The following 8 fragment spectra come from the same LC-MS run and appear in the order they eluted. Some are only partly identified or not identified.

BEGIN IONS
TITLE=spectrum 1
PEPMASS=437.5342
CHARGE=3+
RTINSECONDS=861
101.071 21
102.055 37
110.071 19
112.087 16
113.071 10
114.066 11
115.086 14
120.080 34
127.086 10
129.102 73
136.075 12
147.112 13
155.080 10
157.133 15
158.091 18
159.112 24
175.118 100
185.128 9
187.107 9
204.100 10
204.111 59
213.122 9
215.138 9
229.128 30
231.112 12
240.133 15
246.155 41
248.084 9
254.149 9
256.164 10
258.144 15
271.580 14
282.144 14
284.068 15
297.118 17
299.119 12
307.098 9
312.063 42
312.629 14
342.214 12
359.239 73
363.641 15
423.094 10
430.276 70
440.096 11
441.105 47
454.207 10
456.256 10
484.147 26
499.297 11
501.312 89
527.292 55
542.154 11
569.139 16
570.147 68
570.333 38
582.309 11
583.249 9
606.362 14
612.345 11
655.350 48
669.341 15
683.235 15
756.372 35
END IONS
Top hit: KEEELQAALAR and an iron(III) ion in place of three protons (+52.911 Da), position not fixed by the fragments
Match probability: 90%
Also possible: -
Peak annotations:
101.071,imm Q
102.055,imm E
112.087,imm R-NH3
158.091,y1-NH3
175.118,y1
229.128,y2-NH3
240.133,b2-H2O
246.155,y2
256.164,internal AAL
258.144,b2
342.214,y3-NH3
359.239,y3
430.276,y4
440.096,b3
501.312,y5
569.139,b4
612.345,y6-NH3

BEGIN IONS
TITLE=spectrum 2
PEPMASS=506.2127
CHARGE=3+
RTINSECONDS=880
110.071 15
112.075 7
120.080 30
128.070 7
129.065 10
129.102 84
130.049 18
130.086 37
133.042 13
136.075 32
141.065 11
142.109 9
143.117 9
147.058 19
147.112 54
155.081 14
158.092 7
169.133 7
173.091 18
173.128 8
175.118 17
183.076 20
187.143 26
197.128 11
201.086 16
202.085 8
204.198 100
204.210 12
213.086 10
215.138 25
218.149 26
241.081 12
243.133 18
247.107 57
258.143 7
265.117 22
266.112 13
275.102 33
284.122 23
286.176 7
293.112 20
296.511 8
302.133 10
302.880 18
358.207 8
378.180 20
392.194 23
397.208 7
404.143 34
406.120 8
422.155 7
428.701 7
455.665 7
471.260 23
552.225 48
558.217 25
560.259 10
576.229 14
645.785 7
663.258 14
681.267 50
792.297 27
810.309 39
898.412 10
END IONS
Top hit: EYEATLEEC[Carbamidomethyl]C[Propionamide]AK
Match probability: 90%
Also possible: -
Calculated monoisotopic mass: 1515.6221 Da | From protein: Albumin (ALB, P02769) | Protein positions: 375-386
Peak annotations:
129.102,y1-H2O
130.086,y1-NH3
133.042,imm C(cam)
136.075,imm Y
147.112,y1
218.149,y2
265.117,a2
275.102,b2-H2O
284.122,internal EAT-H2O
286.176,internal ATL
293.112,b2
302.133,internal EAT
392.194,y3
404.143,b3-H2O
406.120,internal C[Carbamidomethyl]C[Propionamide]A
422.155,b3
552.225,y4
576.229,b5-H2O
663.258,y5-H2O
681.267,y5
792.297,y6-H2O
810.309,y6

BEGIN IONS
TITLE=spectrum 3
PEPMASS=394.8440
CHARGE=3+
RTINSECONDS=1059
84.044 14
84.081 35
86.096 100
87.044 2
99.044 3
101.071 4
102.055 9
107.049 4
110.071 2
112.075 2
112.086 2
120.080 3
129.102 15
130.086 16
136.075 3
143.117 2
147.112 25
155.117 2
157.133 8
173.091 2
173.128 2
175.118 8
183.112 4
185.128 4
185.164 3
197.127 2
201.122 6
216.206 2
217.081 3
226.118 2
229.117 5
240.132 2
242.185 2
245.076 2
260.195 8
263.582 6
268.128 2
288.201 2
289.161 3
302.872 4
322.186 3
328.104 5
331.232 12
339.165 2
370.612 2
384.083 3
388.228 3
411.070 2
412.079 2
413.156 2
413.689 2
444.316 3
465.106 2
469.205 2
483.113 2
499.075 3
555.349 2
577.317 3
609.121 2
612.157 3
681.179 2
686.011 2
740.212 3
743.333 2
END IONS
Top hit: LDEAEQLALK plus an iron(III) ion in place of three protons (+52.911 Da), site not determined
Match probability: 45%
Also possible: LDEAEQIALK with an iron(III) ion in place of three protons (+52.911 Da) (unlocalised) - 45%
Peak annotations (top candidate):
84.044,imm E-H2O
84.081,imm K-NH3
86.096,imm L/I
101.071,imm Q
102.055,imm E
129.102,y1-H2O
130.086,y1-NH3
147.112,y1
157.133,internal LA-CO
185.128,internal LA
201.122,a2
229.117,b2
242.185,y2-H2O
260.195,y2
331.232,y3
411.070,b3
444.316,y4
555.349,y5-NH3

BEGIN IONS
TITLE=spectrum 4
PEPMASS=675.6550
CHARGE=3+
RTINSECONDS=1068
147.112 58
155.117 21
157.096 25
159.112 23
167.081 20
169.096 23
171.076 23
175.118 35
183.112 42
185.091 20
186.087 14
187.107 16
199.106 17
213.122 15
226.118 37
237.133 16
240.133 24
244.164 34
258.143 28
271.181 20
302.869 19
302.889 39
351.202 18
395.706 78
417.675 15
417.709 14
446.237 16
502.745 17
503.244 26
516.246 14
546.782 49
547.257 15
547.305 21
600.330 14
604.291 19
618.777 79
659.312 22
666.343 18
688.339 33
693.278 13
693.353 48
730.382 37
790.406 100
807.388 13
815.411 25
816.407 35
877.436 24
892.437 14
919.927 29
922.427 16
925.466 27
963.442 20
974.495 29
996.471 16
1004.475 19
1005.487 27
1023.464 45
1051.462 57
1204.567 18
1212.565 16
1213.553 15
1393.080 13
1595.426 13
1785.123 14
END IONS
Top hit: VSAENAAGLSEPSPPSAYQK + a sodium ion in place of a proton (+21.982 Da) (site open)
Match probability: 40%
Also possible: -
Peak annotations:
147.112,y1
159.112,a2
169.096,b2-H2O
187.107,b2
240.133,b3-H2O
258.143,b3
395.706,y7^2
516.246,internal PPSAY
693.353,y6
790.406,y7
877.436,y8
919.927,y18^2
963.442,y19^2
974.495,y9
1023.464,a11
1051.462,b11

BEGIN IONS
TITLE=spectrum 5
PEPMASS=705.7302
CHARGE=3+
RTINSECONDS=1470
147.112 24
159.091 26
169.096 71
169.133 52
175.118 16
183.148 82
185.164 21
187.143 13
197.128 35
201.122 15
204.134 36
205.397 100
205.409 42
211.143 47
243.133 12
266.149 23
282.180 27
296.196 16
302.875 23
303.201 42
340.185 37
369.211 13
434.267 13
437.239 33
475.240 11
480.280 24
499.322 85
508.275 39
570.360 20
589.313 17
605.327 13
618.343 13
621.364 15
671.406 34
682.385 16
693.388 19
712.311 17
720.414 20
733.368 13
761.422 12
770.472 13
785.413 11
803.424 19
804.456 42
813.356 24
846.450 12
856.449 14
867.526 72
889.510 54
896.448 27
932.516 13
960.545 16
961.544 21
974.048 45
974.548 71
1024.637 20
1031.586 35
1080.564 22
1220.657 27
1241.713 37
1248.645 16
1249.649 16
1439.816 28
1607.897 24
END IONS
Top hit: unassigned

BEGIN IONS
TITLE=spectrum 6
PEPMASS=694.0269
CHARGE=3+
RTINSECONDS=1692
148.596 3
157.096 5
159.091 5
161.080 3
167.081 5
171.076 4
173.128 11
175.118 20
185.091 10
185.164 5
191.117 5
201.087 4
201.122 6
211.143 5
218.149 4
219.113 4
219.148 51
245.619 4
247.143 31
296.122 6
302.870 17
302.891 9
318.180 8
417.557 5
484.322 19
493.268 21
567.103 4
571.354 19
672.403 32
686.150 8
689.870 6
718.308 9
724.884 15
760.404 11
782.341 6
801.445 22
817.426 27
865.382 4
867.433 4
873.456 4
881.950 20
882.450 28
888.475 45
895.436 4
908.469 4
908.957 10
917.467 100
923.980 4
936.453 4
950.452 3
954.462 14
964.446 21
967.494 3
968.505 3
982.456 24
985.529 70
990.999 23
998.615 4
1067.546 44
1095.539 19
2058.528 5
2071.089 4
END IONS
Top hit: no confident match

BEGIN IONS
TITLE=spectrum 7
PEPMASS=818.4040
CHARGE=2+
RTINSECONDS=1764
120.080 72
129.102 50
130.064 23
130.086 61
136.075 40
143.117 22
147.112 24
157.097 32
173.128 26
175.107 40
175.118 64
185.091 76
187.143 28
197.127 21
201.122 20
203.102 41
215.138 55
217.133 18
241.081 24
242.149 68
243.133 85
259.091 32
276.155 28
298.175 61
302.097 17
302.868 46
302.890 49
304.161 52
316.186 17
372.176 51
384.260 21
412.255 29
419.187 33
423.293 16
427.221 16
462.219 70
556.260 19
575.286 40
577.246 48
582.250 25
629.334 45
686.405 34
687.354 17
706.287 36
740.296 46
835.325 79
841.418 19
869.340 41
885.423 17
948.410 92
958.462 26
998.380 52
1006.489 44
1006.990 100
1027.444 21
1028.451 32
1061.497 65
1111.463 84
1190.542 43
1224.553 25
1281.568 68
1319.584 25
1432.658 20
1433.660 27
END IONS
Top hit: AGLLGILEELRDQR and an iron(III) ion in place of three protons (+52.911 Da), position not fixed by the fragments
Match probability: 90%
Also possible: -
From protein: Myosin-7B (Myh7b, A2AQP0) | Protein positions: 774-787
Peak annotations:
175.118,y1
242.149,b3
384.260,a5
412.255,b5
740.296,y5
869.340,y6
998.380,y7
1111.463,y8
1224.553,y9
1281.568,y10

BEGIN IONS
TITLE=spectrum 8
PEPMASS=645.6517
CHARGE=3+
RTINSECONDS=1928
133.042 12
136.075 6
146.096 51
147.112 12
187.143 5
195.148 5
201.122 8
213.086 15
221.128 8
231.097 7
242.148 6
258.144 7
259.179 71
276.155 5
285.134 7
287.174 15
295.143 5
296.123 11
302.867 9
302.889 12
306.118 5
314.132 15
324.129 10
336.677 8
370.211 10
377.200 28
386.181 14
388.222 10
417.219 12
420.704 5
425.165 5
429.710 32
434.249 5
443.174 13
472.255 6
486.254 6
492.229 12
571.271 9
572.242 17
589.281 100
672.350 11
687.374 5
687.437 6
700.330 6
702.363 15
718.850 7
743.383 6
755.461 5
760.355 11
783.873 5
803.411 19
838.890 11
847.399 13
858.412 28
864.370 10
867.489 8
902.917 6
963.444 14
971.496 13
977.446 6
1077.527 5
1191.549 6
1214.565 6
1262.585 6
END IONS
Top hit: LQQELDDLVVDLDNQR with a sodium ion in place of a proton (+21.982 Da) (unlocalised)
Match probability: 40%
Also possible: -
Peak annotations:
242.148,b2
370.211,b3
417.219,y3
718.850,y12^2
760.355,y6
838.890,y14-NH3^2
847.399,y14^2
864.370,b7
902.917,y15-NH3^2
977.446,b8

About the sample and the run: The sample was taken from Mus musculus. Experimental condition: genotype: wild type; treatment: anti-DBT antibody pull-down. The peptides come from proteins digested with trypsin. Precursors were fragmented using HCD; instrument: Q Exactive.